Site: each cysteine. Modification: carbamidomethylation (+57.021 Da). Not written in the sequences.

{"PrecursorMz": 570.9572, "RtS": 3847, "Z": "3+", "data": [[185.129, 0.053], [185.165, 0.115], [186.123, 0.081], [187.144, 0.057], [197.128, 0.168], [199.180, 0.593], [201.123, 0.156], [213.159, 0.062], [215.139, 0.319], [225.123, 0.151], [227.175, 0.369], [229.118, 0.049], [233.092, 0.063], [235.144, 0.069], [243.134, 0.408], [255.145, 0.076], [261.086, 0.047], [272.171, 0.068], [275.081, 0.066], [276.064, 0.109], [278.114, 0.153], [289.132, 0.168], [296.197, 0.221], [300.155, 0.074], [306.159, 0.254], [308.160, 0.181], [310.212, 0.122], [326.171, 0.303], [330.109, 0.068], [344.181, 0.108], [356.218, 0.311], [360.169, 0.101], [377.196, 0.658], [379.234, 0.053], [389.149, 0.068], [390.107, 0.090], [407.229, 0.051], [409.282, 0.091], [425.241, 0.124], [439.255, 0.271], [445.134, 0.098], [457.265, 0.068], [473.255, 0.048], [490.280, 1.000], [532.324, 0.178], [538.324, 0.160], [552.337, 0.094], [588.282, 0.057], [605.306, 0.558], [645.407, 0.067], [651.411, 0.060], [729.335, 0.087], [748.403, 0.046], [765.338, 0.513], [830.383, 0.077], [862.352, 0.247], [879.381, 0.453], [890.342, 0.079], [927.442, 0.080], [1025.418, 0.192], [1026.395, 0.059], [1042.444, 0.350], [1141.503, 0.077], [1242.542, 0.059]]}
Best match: LLELTVYNCDLAMR - high, 98%
PTMs: only the fixed ones
Molecular formula: C74H123N19O23S2
Calculated monoisotopic mass: 1709.8481 Da
Error: +1.0 ppm
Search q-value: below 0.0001
Observed mass: 1709.850 Da
Stretches of unproven order: L4-T5, M13-R14
Marked peaks: [(185.129, "int LA"), (187.144, "int LT-CO"), (197.128, "int LT-H2O"), (199.180, "a2"), (201.123, "int TV"), (215.139, "int LT"), (225.123, "int LE-H2O"), (227.175, "b2"), (229.118, "int DL"), (243.134, "int LE"), (275.081, "int NC"), (276.064, "int CD"), (278.114, "int YN"), (289.132, "y2-NH3"), (300.155, "int DLA"), (306.159, "y2"), (326.171, "int ELT-H2O"), (344.181, "int ELT"), (356.218, "b3"), (360.169, "y3-NH3"), (377.196, "y3"), (389.149, "int CDL"), (390.107, "int NCD"), (457.265, "int LELT"), (473.255, "y4-NH3"), (490.280, "y4"), (552.337, "b5-H2O"), (588.282, "y5-NH3"), (605.306, "y5"), (651.411, "b6-H2O"), (765.338, "y6"), (862.352, "y7-NH3"), (879.381, "y7"), (1025.418, "y8-NH3"), (1042.444, "y8"), (1141.503, "y9")]

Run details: The material is from Leishmania mexicana MHOM/GT/2001/U1103. Sample details: strain: MHOM/GT/2001/U1103 Cas9 T7; material: flagellar skeletons (axonemes) of promastigotes; genotype: parental (Cas9 T7); extract: detergent- and salt-insoluble flagellar skeleton fraction. Proteins were digested with trypsin. Mass spectrometer: Q Exactive. Fragmentation method: HCD.